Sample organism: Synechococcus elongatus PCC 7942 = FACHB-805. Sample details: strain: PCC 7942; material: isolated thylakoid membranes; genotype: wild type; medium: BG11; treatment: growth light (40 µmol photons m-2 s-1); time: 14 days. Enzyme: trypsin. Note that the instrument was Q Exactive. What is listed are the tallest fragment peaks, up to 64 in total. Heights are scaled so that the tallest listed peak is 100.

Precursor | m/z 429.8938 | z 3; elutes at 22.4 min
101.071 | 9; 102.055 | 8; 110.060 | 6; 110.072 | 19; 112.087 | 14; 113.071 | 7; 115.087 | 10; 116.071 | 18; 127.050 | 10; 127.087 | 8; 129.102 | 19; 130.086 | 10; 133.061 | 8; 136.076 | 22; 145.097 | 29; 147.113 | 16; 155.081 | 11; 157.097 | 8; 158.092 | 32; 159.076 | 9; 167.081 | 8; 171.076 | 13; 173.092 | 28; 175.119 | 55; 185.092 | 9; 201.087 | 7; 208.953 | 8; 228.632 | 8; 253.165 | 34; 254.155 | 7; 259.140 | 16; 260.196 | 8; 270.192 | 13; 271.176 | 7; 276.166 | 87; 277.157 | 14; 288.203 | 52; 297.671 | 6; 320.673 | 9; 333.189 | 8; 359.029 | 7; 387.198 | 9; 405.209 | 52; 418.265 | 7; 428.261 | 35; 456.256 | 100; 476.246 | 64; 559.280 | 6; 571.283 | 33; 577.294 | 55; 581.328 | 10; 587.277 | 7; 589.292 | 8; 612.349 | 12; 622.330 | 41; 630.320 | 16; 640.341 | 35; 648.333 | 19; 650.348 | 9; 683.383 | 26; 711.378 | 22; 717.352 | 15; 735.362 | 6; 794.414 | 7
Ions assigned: y1 +R = 175.119 | y2 +T = 276.166 | y3 +E = 405.209 | y4 +A = 476.246 | y5 +T = 577.294 | y6 +A = 648.333 | y7 +S = 735.362 | b2 +LR = 270.192 | b4 +GE = 456.256 | b4^2+ = 228.632 | b5^2+ +P = 277.157 | b6 +S = 640.341 | b6^2+ = 320.673 | b7 +A = 711.378 | y1-NH3 = 158.092 | y2-NH3 = 259.140 | y3-H2O = 387.198 | y5-H2O = 559.280 | y6-H2O = 630.320 | y7-H2O = 717.352 | b2-NH3 = 253.165 | b2-NH3^2+ = 127.087 | b6-H2O = 622.330 | b8-H2O = 794.414 | a4 = 428.261 | a6 = 612.349 | a7 = 683.383 | int(AT-CO) = 145.097 | int(AT-H2O) = 155.081 | int(PS-CO) = 157.097 | int(SA) = 159.076 | int(PS-H2O) = 167.081 | int(AT) = 173.092 | int(PS) = 185.092 | int(AE) = 201.087 | Imm-E = 102.055 | Imm-R-NH3 = 112.087
Top hit: LRGEPSATAETR (very high, 99%)
Elemental formula: C52H90N18O20
Monoisotopic mass: 1286.6579 Da
Explained intensity: 73%
Bond coverage: 9 of 11
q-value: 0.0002
Source protein: Uncharacterized protein (Synpcc7942_0237, Q31RQ0)
Residues: 103-114
Organism: Synechococcus elongatus